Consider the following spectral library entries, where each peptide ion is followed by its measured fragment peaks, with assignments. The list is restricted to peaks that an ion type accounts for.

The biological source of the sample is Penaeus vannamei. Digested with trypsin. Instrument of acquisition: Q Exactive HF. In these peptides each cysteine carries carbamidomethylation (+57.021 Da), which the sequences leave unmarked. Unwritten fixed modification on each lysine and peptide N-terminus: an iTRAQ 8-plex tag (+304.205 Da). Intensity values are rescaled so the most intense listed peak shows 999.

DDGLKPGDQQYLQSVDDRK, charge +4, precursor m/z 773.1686
136.075 <175> immonium Y
304.209 <449> y2++
361.724 <732> y3++
420.234 <825> b1
451.314 <406> y1
535.265 <774> b2
569.338 <999> b5++
592.281 <130> b3
607.418 <168> y2
651.672 <112> y14+++
677.375 <105> a4
703.892 <352> b8++
705.372 <373> b4
768.916 <122> precursor-NH3++++
769.164 <164> precursor-NH3++++ isotope
769.420 <234> y10-H2O++
831.947 <159> b10++
833.457 <180> y16+++
833.940 <167> y11-NH3++
842.458 <222> y11++
852.471 <367> y17+++
913.480 <142> b11++
919.470 <153> y13-H2O++
928.475 <104> y13++
968.484 <109> y14-NH3++
970.026 <106> b12++
977.006 <506> y14++
1023.572 <155> y6
1134.609 <133> y7-NH3
1264.711 <190> y8
ID confidence: high, 99%

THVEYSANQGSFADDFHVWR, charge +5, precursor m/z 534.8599
101.072 <129> immonium Q
102.056 <121> immonium E
110.072 <999> immonium H
136.076 <593> immonium Y
159.092 <181> immonium W
175.120 <402> y1
299.168 <222> y4++
361.199 <418> y2
372.702 <181> y5++
430.218 <128> y6++
460.268 <388> y3
487.728 <179> y7++
523.248 <349> y8++
546.787 <100> b7++
596.788 <116> y9++
597.332 <365> y4
603.808 <109> b8++
744.392 <203> y5
859.425 <145> y6
974.456 <218> y7
1045.487 <145> y8
ID confidence: high, 99%

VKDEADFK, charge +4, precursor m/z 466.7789
102.055 <106> immonium E
299.695 <114> y2++
305.209 <423> whole tag
404.278 <313> b1
418.792 <365> b2++
451.315 <999> y1
476.305 <543> b3++
540.827 <380> b4++
576.346 <92> b5++
598.385 <226> y2
633.859 <446> b6++
695.403 <49> y3-H2O
713.413 <101> y3
ID confidence: high, 99%

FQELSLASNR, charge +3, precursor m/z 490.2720
101.071 <202> immonium Q
102.055 <206> immonium E
112.087 <32> immonium R-NH3
157.133 <31> internal LA-CO
158.092 <67> y1-NH3
159.077 <19> internal AS
173.128 <242> internal LS-CO
175.119 <214> y1
183.112 <41> internal LS-H2O
185.127 <21> internal LA
201.123 <113> internal LS
202.082 <37> internal SN
230.113 <25> internal QE-CO
240.097 <26> internal QE-H2O
258.108 <92> internal QE
272.133 <100> y2-NH3
272.161 <29> internal SLA
280.662 <21> y5++
289.160 <43> y2
359.165 <78> y3-NH3
376.194 <337> y3
424.281 <117> a1
429.219 <40> y4-H2O
430.204 <70> y4-NH3
447.230 <811> y4
452.275 <783> b1
543.285 <26> y5-NH3
552.339 <65> a2
560.315 <422> y5
580.334 <492> b2
629.336 <57> y6-H2O
630.324 <45> y6-NH3
647.346 <999> y6
681.382 <141> a3
692.349 <45> b3-NH3
709.376 <726> b3
742.427 <23> y7-H2O
760.429 <211> y7
822.460 <51> b4
871.463 <39> y8-H2O
889.475 <109> y8
891.483 <168> b5-H2O
909.487 <54> b5
ID confidence: high, 99%

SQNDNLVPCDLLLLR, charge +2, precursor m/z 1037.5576
158.093 <88> y1-NH3
175.119 <862> y1
271.177 <102> y2-NH3
288.204 <182> y2
373.116 <285> internal PCD
392.242 <555> b1
401.288 <121> y3
486.200 <258> internal PCDL
492.305 <129> a2
502.293 <159> b2-H2O
520.301 <382> b2
599.288 <168> internal PCDLL
627.454 <980> y5
982.539 <94> y8-NH3
999.566 <999> y8
1029.052 <112> precursor-NH3++
1029.555 <187> precursor-NH3++ isotope
1098.625 <224> y9
1325.768 <375> y11
1440.790 <432> y12
1441.788 <442> y12 isotope
ID confidence: fairly high, 90%